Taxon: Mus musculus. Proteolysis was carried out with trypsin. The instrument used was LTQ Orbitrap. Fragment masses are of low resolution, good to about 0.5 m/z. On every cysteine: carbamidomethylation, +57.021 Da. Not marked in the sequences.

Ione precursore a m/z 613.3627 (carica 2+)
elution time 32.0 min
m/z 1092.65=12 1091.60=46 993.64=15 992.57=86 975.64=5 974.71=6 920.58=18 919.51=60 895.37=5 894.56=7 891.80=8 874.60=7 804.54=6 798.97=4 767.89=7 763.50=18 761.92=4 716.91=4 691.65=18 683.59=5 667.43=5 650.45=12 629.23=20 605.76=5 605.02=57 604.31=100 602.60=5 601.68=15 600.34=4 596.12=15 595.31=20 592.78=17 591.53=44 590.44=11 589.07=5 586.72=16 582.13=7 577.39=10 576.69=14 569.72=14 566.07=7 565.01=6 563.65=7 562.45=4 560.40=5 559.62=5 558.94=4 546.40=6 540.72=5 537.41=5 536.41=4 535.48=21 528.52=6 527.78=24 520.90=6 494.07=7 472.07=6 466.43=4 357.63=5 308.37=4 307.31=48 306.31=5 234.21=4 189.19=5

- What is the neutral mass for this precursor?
  Taking the proton mass 1.00728 off the m/z and then multiplying by 2 gives 1224.711 Da.

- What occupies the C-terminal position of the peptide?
  Lysine (K).

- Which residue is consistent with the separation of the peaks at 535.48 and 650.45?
  The observed gap, 114.97, agrees with the residue mass of aspartate (D), 115.03.

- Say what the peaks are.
  m/z 604.31: p-H2O++
m/z 992.57: y9+
m/z 919.51: b8+
m/z 307.31: y3+ or a3+
m/z 1091.60: y10+
m/z 535.48: y5+
m/z 763.50: y7+
m/z 691.65: b6+
m/z 920.58: b8+ isotope
m/z 993.64: y9+ isotope
m/z 576.69: b5+
m/z 650.45: y6+
m/z 1092.65: y10+ isotope
m/z 891.80: y8+
m/z 874.60: y8-NH3+
m/z 974.71: y9-H2O+
m/z 546.40: y10++
m/z 804.54: b7+
m/z 536.41: y5+ isotope
m/z 234.21: b2+

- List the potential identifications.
  1) K[+6.0201]VTQLDLDGPK[+6.0201] - 99%

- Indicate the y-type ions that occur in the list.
  y5, y6, y7, y8, y9 and y10.